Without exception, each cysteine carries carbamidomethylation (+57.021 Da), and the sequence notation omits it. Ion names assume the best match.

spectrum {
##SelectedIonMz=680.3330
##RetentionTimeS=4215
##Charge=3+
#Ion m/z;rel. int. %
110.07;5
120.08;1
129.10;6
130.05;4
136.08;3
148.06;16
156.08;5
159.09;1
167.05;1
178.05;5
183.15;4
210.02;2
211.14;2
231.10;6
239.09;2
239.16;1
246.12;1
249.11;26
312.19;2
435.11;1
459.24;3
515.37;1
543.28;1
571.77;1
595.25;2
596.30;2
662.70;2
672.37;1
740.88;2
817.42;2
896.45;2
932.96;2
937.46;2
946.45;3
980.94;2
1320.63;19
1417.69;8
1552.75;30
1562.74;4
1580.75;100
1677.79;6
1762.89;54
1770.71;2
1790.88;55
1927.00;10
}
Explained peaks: {"y1": 148.06, "y2": 249.11, "y4": 459.24, "b9^2": 596.30, "b10": 1320.63, "b11": 1417.69, "b12": 1580.75, "b13": 1677.79, "b14": 1790.88, "y1-18": 130.05, "y2-18": 231.10, "b12-18": 1562.74, "b15-18^2": 937.46, "a12": 1552.75, "a14": 1762.89, "int. PI-28": 183.15, "int. PI": 211.14, "int. PIT": 312.19, "immonium F": 120.08, "immonium Y": 136.08}
Potential peptides:
#1 EVRFPDRQYEPYPITE	90%
Elemental formula: C93H135N23O29 | Monoisotopic mass: 2037.9796 Da | Precursor mass error: -1.2 ppm | Bonds covered: 7 of 15 | Protein match: Secretogranin-1 (Chgb, P16014) | Protein positions: 496-511 | Species: Mus musculus | Observed mass: 2037.977 Da

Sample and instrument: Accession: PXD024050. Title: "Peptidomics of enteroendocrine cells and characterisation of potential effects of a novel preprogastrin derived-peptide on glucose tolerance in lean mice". The sample material stems from Mus musculus. No protease was added before measurement. Data were collected on Q Exactive.